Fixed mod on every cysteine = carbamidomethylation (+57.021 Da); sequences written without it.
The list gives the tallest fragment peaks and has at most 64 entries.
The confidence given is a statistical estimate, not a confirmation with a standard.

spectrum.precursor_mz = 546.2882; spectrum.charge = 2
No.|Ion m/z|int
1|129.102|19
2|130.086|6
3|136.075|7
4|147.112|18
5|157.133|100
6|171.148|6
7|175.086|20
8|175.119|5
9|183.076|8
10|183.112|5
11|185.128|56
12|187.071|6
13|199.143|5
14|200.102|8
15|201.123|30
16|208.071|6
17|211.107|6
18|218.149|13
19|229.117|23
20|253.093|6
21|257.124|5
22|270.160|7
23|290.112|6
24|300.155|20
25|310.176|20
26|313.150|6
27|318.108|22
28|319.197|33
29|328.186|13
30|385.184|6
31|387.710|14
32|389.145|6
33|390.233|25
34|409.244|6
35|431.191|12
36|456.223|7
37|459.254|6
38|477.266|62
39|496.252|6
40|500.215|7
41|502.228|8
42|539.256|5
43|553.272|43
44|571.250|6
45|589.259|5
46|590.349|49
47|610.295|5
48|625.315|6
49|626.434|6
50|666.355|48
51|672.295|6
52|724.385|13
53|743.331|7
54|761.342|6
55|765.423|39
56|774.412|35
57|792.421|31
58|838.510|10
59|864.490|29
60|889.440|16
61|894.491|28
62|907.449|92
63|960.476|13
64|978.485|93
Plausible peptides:
- IADW(+15.99)LSATAK 90%
PTMs: oxidation on W4; Matched intensity: 64%; Bonds covered: 9 of 9; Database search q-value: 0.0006; Source protein: SusC-like TonB-dependent receptor (Fjoh_0403, A5FMY7); Protein positions: 511-520; Taxon: Flavobacterium johnsoniae; Precursor neutral mass: 1090.562 Da; Residues whose order the peaks leave open: none
Identified fragments: 147.112 y1 +K, 218.149 y2 +A, 319.197 y3 +T, 390.233 y4 +A, 477.266 y5 +S, 590.349 y6 +L, 792.421 y7 +W(+15.99), 907.449 y8 +D, 978.485 y9 +A, 185.128 b2 +IA, 300.155 b3 +D, 502.228 b4 +W(+15.99), 129.102 y1-H2O, 130.086 y1-NH3, 201.123 y2-NH3, 459.254 y5-H2O, 774.412 y7-H2O, 387.710 y7-H2O++, 889.440 y8-H2O, 960.476 y9-H2O, 157.133 a2, 187.071 internal AD, 290.112 internal DW(+15.99)-CO, 318.108 internal DW(+15.99), 389.145 internal ADW(+15.99), 431.191 internal DW(+15.99)L

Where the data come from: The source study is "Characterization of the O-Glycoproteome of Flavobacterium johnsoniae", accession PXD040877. Sample origin: Flavobacterium johnsoniae UW101. Proteins were cut into peptides with trypsin. The mass spectrometer used for acquisition was Orbitrap Fusion Lumos.